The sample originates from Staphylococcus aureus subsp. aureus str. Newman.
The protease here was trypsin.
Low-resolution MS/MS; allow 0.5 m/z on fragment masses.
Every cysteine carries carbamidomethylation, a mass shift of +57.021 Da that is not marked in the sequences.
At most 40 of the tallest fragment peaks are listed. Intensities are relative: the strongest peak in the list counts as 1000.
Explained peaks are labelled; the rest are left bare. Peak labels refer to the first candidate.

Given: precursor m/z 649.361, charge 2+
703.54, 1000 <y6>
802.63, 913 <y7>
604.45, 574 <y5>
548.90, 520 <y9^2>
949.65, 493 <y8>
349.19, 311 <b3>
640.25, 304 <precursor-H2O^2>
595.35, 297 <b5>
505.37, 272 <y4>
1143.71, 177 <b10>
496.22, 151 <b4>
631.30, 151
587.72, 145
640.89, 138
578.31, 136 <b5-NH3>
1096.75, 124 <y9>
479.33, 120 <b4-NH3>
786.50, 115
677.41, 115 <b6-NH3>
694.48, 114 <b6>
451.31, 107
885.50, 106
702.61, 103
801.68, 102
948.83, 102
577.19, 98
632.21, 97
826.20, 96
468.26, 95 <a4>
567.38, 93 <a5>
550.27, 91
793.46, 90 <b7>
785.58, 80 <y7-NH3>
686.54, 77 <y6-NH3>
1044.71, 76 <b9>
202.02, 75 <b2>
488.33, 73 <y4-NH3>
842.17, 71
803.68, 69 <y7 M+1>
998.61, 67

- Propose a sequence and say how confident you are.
  SNFFVVVNHVK[Label:13C(6)15N(2)]
Posterior probability: 99%
Could also be: -